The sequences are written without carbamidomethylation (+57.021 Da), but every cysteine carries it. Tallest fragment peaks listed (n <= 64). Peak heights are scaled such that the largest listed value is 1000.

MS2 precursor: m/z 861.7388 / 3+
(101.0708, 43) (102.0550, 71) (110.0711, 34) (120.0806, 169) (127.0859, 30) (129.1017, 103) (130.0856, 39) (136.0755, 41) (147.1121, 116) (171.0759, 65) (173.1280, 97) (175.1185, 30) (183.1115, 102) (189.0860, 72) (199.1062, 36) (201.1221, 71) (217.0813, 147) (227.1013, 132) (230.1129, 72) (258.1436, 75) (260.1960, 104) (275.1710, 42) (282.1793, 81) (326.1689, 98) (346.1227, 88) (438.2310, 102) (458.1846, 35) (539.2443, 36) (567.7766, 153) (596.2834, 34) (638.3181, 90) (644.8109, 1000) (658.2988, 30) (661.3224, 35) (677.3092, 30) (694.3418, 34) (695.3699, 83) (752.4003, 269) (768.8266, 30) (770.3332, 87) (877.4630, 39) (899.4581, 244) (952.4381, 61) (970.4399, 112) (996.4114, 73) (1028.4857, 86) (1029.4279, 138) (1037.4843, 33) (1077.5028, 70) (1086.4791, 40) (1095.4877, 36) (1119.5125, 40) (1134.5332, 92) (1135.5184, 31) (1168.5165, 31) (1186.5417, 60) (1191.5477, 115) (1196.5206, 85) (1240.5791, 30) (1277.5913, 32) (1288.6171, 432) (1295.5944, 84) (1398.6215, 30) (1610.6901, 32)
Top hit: SLPDSASPAGSPEVPGPCSSSAGLDLK
Probability: 0.90
Mods: only the fixed ones; Chemical formula: C108H175N29O42S; Calculated mass: 2582.2170 Da; Precursor error: -8.7 ppm; Matched intensity: 57%; Order not fixed by the main ion series: S1-L2, P3-S7, P8-S11, P12-E13, S19-D25
Explained peaks:
(101.0708, 43) [?] (102.0550, 71) [immonium E] (110.0711, 34) [?] (120.0806, 169) [?] (127.0859, 30) [?] (129.1017, 103) [y1-H2O] (130.0856, 39) [y1-NH3] (136.0755, 41) [?] (147.1121, 116) [y1] (171.0759, 65) [?] (173.1280, 97) [a2] (175.1185, 30) [?] (183.1115, 102) [b2-H2O] (189.0860, 72) [?] (199.1062, 36) [internal PE-CO] (201.1221, 71) [b2] (217.0813, 147) [?] (227.1013, 132) [internal PE] (230.1129, 72) [?] (258.1436, 75) [?] (260.1960, 104) [y2] (275.1710, 42) [?] (282.1793, 81) [?] (326.1689, 98) [internal LPD] (346.1227, 88) [?] (438.2310, 102) [?] (458.1846, 35) [internal PDSAS] (539.2443, 36) [internal PAGSPE] (567.7766, 153) [y11++] (596.2834, 34) [y12++] (638.3181, 90) [?] (644.8109, 1000) [y13++] (658.2988, 30) [b7] (661.3224, 35) [?] (677.3092, 30) [?] (694.3418, 34) [y14++] (695.3699, 83) [?] (752.4003, 269) [?] (768.8266, 30) [?] (770.3332, 87) [?] (877.4630, 39) [y9] (899.4581, 244) [?] (952.4381, 61) [b11-H2O] (970.4399, 112) [b11] (996.4114, 73) [?] (1028.4857, 86) [?] (1029.4279, 138) [?] (1037.4843, 33) [y10] (1077.5028, 70) [y23-NH3++] (1086.4791, 40) [?] (1095.4877, 36) [?] (1119.5125, 40) [?] (1134.5332, 92) [y11] (1135.5184, 31) [?] (1168.5165, 31) [?] (1186.5417, 60) [?] (1191.5477, 115) [y12] (1196.5206, 85) [b13] (1240.5791, 30) [?] (1277.5913, 32) [b14-H2O] (1288.6171, 432) [y13] (1295.5944, 84) [b14] (1398.6215, 30) [?] (1610.6901, 32) [?]

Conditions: Species sampled: Homo sapiens. Conditions of this sample: fraction: 02. Digest: trypsin. Fragmentation = HCD.